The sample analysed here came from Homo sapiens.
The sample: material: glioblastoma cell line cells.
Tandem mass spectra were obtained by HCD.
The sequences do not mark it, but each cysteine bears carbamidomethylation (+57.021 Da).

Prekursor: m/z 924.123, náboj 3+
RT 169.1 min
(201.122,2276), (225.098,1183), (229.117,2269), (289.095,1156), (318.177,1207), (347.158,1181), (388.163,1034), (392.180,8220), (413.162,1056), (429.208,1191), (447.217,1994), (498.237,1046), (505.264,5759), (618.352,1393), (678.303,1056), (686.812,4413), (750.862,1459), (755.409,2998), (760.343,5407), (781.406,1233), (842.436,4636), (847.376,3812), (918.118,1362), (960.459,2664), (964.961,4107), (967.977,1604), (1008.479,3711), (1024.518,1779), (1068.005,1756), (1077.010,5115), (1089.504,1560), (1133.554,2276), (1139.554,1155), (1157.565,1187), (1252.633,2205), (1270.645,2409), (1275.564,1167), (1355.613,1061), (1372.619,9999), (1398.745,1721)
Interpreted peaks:
318.177  y3 +NGK
447.217  y4 +E
760.343  y7 +PTD
847.376  y8 +S
960.459  y9 +L
1089.504  y10 +E
1275.564  y12 +GE
1372.619  y13 +P
686.812  y13^2
750.862  y14^2 +K
964.961  y18^2
1008.479  y19^2 +S
1077.010  y20^2 +H
1133.554  y21^2 +I
229.117  b2 +DL
392.180  b3 +Y
505.264  b4 +L
618.352  b5 +I
755.409  b6 +H
842.436  b7 +S
1157.565  b10 +PMS
1270.645  b11 +L
1398.745  b12 +K
429.208  y4-H2O
678.303  y13-NH3^2
1068.005  y20-H2O^2
1139.554  b10-H2O
1252.633  b11-H2O
201.122  a2
918.118  precursor-H2O^3
225.098  internal HS
Proposed peptide: DLYLIHSPMSLKPGEELSPTDENGK
Confidence in the match: 0.99
Also possible: n/a
Monoisotopic mass: 2769.3531 Da | Share of listed intensity explained: 89% | Cleavages seen: 16 of 24 | Protein's organism: Homo sapiens | Order not fixed by the main ion series: D1-L2, P8-S10, G14-E15, P19-D21, N23-K25